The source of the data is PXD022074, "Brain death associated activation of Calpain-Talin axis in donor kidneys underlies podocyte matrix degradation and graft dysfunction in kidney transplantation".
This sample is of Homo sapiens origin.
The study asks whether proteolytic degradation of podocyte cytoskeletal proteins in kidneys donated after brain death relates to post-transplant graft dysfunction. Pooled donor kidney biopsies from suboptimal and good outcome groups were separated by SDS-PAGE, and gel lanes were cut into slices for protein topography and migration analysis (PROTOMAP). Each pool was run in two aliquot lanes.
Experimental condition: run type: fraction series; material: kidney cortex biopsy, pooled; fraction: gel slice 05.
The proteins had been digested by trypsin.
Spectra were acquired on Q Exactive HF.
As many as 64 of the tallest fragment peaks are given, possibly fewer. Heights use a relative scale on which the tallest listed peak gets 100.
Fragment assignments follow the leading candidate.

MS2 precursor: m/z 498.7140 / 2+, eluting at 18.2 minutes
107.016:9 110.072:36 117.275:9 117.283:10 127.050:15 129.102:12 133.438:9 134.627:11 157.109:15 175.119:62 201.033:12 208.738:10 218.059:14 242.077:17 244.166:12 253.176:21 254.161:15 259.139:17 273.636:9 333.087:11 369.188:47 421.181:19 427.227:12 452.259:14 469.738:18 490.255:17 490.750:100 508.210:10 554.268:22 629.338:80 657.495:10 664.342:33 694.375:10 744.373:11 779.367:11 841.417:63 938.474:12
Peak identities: {"y2": 244.17, "y4": 452.26, "y6": 664.34, "y7": 779.37, "b2": 218.06, "b3": 333.09, "y1-H2O": 129.10, "imm(H)": 110.07}
Call: GC(+57.02)DPDAHPK (prob. 99%)
Elemental formula: C40H61N13O15S | Error: +0.4 ppm | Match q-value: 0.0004 | From protein: WASH complex subunit 2C (WASHC2C, Q9Y4E1) | Position in protein: 827-835 | Protein's organism: Homo sapiens | Precursor neutral mass: 995.413 Da | Residues whose order the peaks leave open: G1-C2, P4-D5, A6-H7, P8-K9